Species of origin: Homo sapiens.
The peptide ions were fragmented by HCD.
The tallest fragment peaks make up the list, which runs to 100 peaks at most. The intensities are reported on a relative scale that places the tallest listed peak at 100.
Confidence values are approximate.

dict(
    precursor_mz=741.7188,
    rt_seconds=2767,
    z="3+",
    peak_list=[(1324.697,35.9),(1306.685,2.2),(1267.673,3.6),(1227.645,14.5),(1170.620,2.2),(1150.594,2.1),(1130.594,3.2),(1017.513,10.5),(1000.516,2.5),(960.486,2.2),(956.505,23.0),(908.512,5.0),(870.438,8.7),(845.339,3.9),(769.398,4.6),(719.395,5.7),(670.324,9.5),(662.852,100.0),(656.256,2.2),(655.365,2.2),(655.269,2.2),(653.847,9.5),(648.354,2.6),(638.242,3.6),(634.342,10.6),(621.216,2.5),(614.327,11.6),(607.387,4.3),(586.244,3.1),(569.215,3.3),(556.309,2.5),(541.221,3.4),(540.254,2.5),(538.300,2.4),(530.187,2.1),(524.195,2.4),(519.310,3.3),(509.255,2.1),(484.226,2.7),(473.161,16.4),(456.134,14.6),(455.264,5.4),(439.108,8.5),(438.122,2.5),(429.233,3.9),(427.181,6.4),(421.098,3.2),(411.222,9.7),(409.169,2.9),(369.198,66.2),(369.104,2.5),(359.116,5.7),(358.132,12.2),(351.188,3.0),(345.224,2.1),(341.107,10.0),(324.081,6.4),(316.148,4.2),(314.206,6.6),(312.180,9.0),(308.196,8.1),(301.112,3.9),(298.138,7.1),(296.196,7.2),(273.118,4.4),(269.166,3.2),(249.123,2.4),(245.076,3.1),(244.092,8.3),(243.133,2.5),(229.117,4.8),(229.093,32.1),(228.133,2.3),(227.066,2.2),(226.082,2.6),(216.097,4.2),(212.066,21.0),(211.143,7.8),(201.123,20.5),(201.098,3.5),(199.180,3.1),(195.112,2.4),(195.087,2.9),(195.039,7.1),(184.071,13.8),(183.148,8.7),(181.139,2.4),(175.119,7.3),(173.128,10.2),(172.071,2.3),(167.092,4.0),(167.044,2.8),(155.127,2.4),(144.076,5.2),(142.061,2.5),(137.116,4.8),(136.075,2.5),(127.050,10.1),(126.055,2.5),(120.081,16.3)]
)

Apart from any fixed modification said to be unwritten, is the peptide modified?
Modifications to report: none.

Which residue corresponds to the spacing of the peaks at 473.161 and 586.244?
The peaks are 113.083 apart, matching leucine or isoleucine (L/I) with residue mass 113.084.

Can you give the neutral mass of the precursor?
First m/z − 1.00728, then × 3: 2222.135 Da.

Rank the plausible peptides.
NNEDISIIPPLFTVSVDHRG
Match probability: 99%

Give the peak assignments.
imm. F = 120.081, int. IS-CO = 173.128, int. IP-CO = 183.148, int. PP = 195.112, a2 = 201.098, int. IS = 201.123, int. IP = 211.143, b2-NH3 = 212.066, int. NE-CO = 216.097, int. NE-H2O = 226.082, int. ED-H2O = 227.066, b2 = 229.093, int. DI = 229.117, int. NE = 244.092, int. ED = 245.076, int. FT = 249.123, int. ISI-H2O = 296.196, int. DIS-H2O = 298.138, int. IPP = 308.196, int. ISI = 314.206, int. DIS = 316.148, b3-NH3 = 341.107, y3-H2O = 351.188, b3 = 358.132, int. NED = 359.116, y3 = 369.198, int. DISI = 429.233, int. PPLF = 455.264, b4-NH3 = 456.134, b4 = 473.161, y4 = 484.226, y9++ = 509.255, int. PPLFT = 556.309, b5-NH3 = 569.215, b5 = 586.244, y11++ = 614.327, y12-H2O++ = 653.847, b6-H2O = 655.269, b6-NH3 = 656.256, y12++ = 662.852, y6 = 670.324, y13++ = 719.395, y7 = 769.398, y8 = 870.438, y9 = 1017.513, y10 = 1130.594, y11 = 1227.645, y12-H2O = 1306.685, y12 = 1324.697

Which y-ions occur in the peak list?
y3, y4, y6, y7, y8, y9, y10, y11, y12 and y13.